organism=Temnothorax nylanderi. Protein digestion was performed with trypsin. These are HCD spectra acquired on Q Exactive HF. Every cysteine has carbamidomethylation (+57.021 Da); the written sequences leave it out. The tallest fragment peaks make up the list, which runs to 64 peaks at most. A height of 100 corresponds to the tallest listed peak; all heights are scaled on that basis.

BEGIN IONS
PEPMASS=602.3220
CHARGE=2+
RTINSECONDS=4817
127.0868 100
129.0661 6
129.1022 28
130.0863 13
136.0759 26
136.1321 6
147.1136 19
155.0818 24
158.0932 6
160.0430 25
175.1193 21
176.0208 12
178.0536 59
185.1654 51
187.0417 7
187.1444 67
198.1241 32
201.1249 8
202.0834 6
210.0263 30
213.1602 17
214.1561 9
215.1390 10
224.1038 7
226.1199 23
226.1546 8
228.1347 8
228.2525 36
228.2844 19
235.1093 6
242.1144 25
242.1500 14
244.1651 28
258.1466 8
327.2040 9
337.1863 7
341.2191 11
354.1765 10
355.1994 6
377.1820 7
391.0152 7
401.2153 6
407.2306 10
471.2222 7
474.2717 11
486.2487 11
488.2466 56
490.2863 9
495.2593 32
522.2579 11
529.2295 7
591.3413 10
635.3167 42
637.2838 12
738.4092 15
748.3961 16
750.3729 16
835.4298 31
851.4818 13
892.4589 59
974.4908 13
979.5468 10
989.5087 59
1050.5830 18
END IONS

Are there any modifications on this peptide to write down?
No, none.

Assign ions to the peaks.
158.09,y1-NH3
175.12,y1
187.14,a2
215.14,b2
224.10,internal-PGS-H2O
242.11,internal-PGS
258.15,internal-GSL
355.20,internal-LPGS
471.22,y4-NH3
486.25,y9-H2O++
488.25,y4
495.26,y9++
635.32,y5
748.40,y6
835.43,y7
892.46,y8
989.51,y9

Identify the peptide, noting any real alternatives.
TLPGSLFPSER
Reliability: secure